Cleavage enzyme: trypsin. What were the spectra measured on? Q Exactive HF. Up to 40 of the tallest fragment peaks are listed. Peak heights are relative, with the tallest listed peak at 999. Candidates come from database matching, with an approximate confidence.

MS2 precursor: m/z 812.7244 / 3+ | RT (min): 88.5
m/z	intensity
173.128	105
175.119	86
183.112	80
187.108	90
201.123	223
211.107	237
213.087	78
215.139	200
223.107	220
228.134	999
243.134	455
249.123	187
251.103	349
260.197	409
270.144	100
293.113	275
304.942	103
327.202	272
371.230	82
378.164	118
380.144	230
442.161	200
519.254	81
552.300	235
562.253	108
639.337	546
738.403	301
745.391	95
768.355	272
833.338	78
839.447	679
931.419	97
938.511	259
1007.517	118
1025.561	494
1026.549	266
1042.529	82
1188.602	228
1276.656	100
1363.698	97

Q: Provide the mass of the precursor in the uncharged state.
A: 2435.151 Da, found by subtracting 1.00728 from the m/z and multiplying the difference by 3.

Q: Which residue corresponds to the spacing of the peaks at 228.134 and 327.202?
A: A residue mass of 99.068, that of valine (V), matches the observed gap of 99.068.

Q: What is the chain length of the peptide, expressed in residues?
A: The peptide is 20 residues long.

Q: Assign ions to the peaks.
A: y2 +IK = 260.197, y4 +YE = 552.300, y5 +S = 639.337, y6 +V = 738.403, y7 +T = 839.447, y8 +V = 938.511, y9 +S = 1025.561, y10 +Y = 1188.602, b2 +VQ = 228.134, b3 +V = 327.202, b6 +YDY = 768.355, b7 +Y = 931.419, y3-18 = 371.230, b2-17 = 211.107, int VT-28 = 173.128, int VT-18 = 183.112, int SV = 187.108, int VT = 201.123, int EI-28 = 215.139, int SY-28 = 223.107, int EI = 243.134, int SY = 251.103, int YE = 293.113, int VYD = 378.164, int SYE = 380.144, int YDY = 442.161

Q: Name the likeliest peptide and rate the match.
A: VQVYDYYETSYSVTVSYEIK
Probability: 99%